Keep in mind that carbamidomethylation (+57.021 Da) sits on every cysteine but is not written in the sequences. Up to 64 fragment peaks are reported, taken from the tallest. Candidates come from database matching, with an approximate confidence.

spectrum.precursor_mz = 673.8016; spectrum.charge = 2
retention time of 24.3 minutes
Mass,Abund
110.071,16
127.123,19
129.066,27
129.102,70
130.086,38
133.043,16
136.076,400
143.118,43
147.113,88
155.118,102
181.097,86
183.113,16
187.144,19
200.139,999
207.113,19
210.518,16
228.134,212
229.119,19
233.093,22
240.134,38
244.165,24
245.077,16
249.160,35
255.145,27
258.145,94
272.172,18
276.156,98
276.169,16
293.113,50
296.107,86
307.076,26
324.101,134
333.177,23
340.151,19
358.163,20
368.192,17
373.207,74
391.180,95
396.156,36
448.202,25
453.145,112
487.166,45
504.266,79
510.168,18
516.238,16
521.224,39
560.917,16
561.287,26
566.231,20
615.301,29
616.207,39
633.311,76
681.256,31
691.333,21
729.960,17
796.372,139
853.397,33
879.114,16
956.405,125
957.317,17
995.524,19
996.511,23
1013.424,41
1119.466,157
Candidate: no confident match

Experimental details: The proteins underwent trypsin digestion. Measured on Q Exactive.